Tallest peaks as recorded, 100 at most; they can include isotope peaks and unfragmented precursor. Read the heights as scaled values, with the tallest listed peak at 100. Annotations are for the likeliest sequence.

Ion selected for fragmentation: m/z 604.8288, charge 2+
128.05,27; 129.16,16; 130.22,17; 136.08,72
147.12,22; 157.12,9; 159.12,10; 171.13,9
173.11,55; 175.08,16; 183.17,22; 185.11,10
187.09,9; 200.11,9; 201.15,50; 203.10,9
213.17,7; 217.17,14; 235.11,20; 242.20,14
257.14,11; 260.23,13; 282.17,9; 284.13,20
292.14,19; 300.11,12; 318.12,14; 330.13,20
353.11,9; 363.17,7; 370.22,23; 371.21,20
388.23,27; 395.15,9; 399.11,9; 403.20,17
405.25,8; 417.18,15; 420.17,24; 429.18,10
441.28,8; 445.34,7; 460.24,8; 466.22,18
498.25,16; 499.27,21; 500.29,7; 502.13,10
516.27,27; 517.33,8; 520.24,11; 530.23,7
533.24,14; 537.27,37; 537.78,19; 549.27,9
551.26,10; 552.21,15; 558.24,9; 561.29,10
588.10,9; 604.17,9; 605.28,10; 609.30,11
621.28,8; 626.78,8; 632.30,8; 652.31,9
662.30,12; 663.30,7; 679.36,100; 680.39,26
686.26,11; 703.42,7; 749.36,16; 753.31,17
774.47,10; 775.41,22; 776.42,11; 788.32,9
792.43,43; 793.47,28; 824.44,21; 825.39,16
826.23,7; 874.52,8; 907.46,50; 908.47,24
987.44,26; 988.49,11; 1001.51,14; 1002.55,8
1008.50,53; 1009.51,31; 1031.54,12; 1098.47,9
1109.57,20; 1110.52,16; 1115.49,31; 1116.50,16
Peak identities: 147.12 y_1 +K, 260.23 y_2 +L, 388.23 y_3 +Q, 516.27 y_4 +Q, 679.36 y_5 +Y, 792.43 y_6 +I, 907.46 y_7 +D, 1008.50 y_8 +T, 1109.57 y_9 +T, 201.15 b_2 +VT, 417.18 b_4 +TD, 530.23 b_5 +I, 242.20 y_2-18, 370.22 y_3-18, 498.25 y_4-18, 499.27 y_4-17, 662.30 y_5-17, 775.41 y_6-17, 445.34 y_7-18(2+), 183.17 b_2-18, 284.13 b_3-18, 399.11 b_4-18, 173.11 a_2, 136.08 Y immonium, 500.29 y_4-17+i, 517.33 y_4+i, 680.39 y_5+i, 776.42 y_6-17+i, 793.47 y_6+i, 908.47 y_7+i, 1009.51 y_8+i, 1110.52 y_9+i
Best candidate: VTTDIYQQLK [99%]
Molecular formula: C54H89N13O18
Calculated mass: 1207.6449 Da
Error: -1.5 ppm
Matched intensity: 50%
Backbone bonds with an ion: 9 of 9
Source protein: PBS lyase HEAT-like repeat (Tery_0980, Q117G3)
Observed mass: 1207.643 Da
Order not shown by the fragments: none

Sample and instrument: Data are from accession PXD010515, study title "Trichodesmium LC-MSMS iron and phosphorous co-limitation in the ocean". The sample is from Trichodesmium erythraeum IMS101. Sample conditions: strain: IMS101. The protease used was trypsin. Acquisition was done on Orbitrap Fusion. Fragment m/z values are accurate only to about 0.5.